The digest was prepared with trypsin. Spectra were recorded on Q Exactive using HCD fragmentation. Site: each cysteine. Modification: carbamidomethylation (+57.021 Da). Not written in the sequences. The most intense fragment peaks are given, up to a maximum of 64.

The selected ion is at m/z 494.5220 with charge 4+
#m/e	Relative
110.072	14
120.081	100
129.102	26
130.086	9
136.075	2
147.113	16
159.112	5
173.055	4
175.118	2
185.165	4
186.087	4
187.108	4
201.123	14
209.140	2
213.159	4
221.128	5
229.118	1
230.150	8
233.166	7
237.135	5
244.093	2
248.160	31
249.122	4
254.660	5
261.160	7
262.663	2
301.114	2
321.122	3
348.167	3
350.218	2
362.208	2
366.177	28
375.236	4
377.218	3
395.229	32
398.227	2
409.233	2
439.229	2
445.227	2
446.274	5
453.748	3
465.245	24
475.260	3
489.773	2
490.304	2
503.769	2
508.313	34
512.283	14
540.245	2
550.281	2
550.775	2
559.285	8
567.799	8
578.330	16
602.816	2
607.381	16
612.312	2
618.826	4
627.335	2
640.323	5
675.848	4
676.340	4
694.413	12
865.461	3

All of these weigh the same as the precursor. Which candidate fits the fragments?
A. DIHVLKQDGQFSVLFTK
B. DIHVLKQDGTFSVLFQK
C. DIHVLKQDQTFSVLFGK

A

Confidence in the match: 0.99
Assignments: 110.07 -> Imm-H, 120.08 -> Imm-F, 129.10 -> y1-H2O, 130.09 -> y1-NH3, 147.11 -> y1, 159.11 -> internal-SV-CO, 173.06 -> internal-DG, 185.17 -> internal-VL-CO, 186.09 -> internal-GQ, 187.11 -> internal-SV, 201.12 -> a2, 209.14 -> internal-HV-CO, 213.16 -> internal-VL, 221.13 -> internal-FT-CO, 229.12 -> b2, 230.15 -> y2-H2O, 233.17 -> internal-LF-CO, 237.14 -> internal-HV, 244.09 -> internal-QD, 248.16 -> y2, 249.12 -> internal-FT, 254.66 -> y4++, 261.16 -> internal-LF, 301.11 -> internal-QDG, 348.17 -> b3-H2O, 350.22 -> internal-IHV, 362.21 -> internal-LFT, 366.18 -> b3, 377.22 -> y3-H2O, 395.23 -> y3, 409.23 -> b7-NH3++, 465.25 -> b4, 475.26 -> b8++, 490.30 -> y4-H2O, 503.77 -> b9++, 508.31 -> y4, 559.29 -> b10-NH3++, 567.80 -> b10++, 578.33 -> b5, 607.38 -> y5, 675.85 -> b12-H2O++, 676.34 -> b12-NH3++, 694.41 -> y6, 865.46 -> y15-NH3++